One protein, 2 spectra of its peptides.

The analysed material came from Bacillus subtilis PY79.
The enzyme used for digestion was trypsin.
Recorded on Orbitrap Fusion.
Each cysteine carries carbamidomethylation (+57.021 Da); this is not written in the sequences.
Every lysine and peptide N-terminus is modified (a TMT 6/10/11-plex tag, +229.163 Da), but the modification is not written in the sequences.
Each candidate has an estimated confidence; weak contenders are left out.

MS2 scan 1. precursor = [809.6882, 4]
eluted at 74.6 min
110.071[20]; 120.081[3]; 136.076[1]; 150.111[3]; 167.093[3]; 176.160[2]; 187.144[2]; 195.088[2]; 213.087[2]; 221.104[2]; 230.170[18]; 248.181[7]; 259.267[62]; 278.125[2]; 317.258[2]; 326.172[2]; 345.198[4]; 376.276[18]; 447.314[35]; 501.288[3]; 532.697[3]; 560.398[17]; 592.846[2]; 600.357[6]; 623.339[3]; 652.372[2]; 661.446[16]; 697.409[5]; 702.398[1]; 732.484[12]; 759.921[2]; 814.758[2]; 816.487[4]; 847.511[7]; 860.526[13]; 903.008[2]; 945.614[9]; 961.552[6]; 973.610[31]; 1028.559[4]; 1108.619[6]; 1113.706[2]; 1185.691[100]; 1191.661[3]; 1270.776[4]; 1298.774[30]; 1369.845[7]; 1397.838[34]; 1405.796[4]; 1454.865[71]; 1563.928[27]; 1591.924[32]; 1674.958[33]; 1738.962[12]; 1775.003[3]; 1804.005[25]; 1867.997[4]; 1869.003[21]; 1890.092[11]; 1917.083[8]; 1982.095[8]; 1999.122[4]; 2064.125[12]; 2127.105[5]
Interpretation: DASKIPDIVGHM[+15.9949]EIM[+15.9949]FNDATIAK - firm, 99%
Interpreted peaks: 110.071 imm H | 120.081 imm F | 167.093 internal GH-CO | 195.088 internal GH | 213.087 internal PD | 230.170 cleaved tag | 326.172 internal IPD | 345.198 b1 | 376.276 y1 | 447.314 y2 | 560.398 y3 | 623.339 b13+++ | 661.446 y4 | 732.484 y5 | 847.511 y6 | 860.526 b4 | 945.614 a5 | 961.552 y7 | 973.610 b5 | 1108.619 y8 | 1185.691 b7 | 1191.661 y9-CH4SO | 1270.776 a8 | 1298.774 b8 | 1369.845 a9 | 1397.838 b9 | 1454.865 b10 | 1563.928 a11 | 1591.924 b11 | 1674.958 b12-CH4SO | 1738.962 b12 | 1804.005 b13-CH4SO | 1867.997 b13 | 1917.083 b14-CH4SO | 2064.125 b15-CH4SO

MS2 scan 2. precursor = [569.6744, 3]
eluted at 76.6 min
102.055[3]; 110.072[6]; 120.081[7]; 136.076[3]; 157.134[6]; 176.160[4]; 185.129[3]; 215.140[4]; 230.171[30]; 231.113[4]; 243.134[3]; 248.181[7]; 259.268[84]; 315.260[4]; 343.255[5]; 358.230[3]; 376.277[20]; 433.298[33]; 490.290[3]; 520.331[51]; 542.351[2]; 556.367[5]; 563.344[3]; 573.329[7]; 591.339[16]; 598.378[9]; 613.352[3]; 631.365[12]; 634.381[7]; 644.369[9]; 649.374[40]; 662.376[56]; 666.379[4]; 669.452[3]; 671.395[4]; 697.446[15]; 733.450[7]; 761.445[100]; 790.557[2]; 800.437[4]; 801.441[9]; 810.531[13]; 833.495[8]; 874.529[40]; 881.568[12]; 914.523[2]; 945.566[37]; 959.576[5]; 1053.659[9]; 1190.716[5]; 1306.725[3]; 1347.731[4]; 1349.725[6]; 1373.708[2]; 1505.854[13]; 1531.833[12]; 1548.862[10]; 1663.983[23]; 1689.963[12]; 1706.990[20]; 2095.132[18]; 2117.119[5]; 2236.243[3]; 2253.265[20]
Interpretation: IM[+15.9949]TAVLAIESGK - firm, 99%
Interpreted peaks: 102.055 imm E | 157.134 internal LA-CO | 185.129 internal LA | 215.140 internal IE-CO | 230.171 cleaved tag | 243.134 internal IE | 315.260 a1 | 343.255 b1 | 376.277 y1 | 433.298 y2 | 490.290 b2 | 520.331 y3 | 563.344 a3 | 573.329 b3-H2O | 591.339 b3 | 598.378 b4-CH4SO | 631.365 y4-H2O | 634.381 a4 | 644.369 b4-H2O | 649.374 y4 | 662.376 b4 | 697.446 b5-CH4SO | 733.450 a5 | 761.445 b5 | 810.531 b6-CH4SO | 833.495 y6 | 874.529 b6 | 881.568 b7-CH4SO | 945.566 b7 | 1347.731 y11-NH3

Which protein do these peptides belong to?
D-alanyl-D-alanine carboxypeptidase DacB (dacB, P35150).

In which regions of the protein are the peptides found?
IMTAVLAIESGK (64-75), DASKIPDIVGHMEIMFNDATIAK (324-346).

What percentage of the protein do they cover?
35 out of 382 residues (9%).